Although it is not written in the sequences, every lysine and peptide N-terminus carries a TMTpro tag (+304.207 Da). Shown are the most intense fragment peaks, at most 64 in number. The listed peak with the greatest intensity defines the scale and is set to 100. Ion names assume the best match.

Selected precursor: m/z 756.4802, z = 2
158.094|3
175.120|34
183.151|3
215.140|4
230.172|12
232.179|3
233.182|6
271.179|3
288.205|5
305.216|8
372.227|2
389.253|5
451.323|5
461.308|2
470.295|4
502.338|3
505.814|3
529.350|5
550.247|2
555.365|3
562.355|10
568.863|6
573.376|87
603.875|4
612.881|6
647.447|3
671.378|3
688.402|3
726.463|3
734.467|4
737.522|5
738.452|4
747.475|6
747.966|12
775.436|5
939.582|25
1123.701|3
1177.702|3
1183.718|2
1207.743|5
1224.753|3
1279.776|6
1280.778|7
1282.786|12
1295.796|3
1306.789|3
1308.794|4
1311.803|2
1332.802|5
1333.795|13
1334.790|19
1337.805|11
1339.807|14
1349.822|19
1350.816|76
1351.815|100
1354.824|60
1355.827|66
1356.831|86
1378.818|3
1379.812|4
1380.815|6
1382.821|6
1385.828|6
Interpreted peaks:
m/z 573.376: y5
m/z 175.120: y1
m/z 939.582: b3
m/z 747.966: parent-NH3^2
m/z 562.355: b5^2
m/z 305.216: cleaved tag
m/z 747.475: parent-H2O^2
m/z 612.881: b6^2
m/z 775.436: y7
m/z 737.522: b1
m/z 288.205: y2
m/z 389.253: y3
m/z 603.875: b6-H2O^2
m/z 1123.701: b5
m/z 271.179: y2-NH3
m/z 1224.753: b6
m/z 671.378: y6-NH3
m/z 158.094: y1-NH3
m/z 555.365: y5-H2O
m/z 502.338: y4
m/z 505.814: b4^2
m/z 688.402: y6
m/z 372.227: y3-NH3
Sequence: KSDALTLR
Match probability: 99%
Chemical formula: C54[13C]14H120N14[15N]4O19
Calculated monoisotopic mass: 1510.9328 Da
Backbone bonds with an ion: 7 of 7
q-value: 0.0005
Source protein: V-type proton ATPase subunit D (Atp6v1d, P57746)
Position in protein: 36-43
Protein's organism: Mus musculus
Measured neutral mass: 1510.946 Da
Stretches of unproven order: none

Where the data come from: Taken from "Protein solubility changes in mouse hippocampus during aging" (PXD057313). Origin (species): Mus musculus. The sample: run type: fraction series; material: hippocampus; fraction: 9. Digestion enzyme: trypsin. Spectra from Orbitrap Exploris 480, fragmentation method HCD.